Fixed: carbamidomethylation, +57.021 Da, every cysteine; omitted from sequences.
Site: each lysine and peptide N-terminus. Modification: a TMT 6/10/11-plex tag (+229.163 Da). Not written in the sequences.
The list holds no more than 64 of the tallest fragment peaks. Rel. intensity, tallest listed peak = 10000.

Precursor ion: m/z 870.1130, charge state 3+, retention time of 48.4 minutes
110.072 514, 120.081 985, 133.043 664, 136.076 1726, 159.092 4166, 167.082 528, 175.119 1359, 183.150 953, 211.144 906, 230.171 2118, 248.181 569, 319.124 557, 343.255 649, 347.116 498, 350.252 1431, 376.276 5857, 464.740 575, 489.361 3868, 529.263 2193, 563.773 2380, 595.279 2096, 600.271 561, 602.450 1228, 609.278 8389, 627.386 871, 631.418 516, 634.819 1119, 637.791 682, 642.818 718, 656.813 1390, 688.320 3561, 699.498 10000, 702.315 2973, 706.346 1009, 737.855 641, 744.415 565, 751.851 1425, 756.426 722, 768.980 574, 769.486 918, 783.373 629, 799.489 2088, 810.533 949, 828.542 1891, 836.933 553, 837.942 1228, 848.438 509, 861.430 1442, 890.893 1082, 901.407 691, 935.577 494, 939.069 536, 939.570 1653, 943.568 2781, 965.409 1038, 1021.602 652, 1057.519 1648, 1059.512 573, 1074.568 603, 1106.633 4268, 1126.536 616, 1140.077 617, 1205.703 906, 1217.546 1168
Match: LFHEDGECWVYDEPLLK (firm, 99%)
Modified residues: only the fixed ones
Precursor mass error: +3.3 ppm
Share of listed intensity explained: 68%
Protein's organism: Rattus norvegicus
Identified fragments:
110.072,Imm-H
120.081,Imm-F
133.043,Imm-C(cam)
136.076,Imm-Y
159.092,Imm-W
183.150,internal-PL-CO
211.144,internal-PL
230.171,intact tag
319.124,internal-CW-CO
343.255,b1
347.116,internal-CW
350.252,y4++
376.276,y1
464.740,b6++
489.361,y2
529.263,b7++
600.271,b8-H2O++
602.450,y3
609.278,b8++
627.386,b3
699.498,y4
702.315,b9++
751.851,b10++
756.426,b4
810.533,y5-H2O
828.542,y5
890.893,b12++
943.568,y6
1057.519,b7
1106.633,y7
1205.703,y8
1217.546,b8

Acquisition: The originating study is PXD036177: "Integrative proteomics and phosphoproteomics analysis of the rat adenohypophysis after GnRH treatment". The sample was taken from Rattus norvegicus. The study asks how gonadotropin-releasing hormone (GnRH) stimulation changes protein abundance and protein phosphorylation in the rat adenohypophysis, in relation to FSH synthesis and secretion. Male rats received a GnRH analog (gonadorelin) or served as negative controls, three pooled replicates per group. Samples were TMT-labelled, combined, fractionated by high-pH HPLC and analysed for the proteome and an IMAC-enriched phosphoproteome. Experimental condition: material: adenohypophysis; multiplexed conditions: negative control and GnRH (gonadorelin) treated. Enzyme used for proteolysis: trypsin. Instrument = Q Exactive HF; fragmentation = HCD.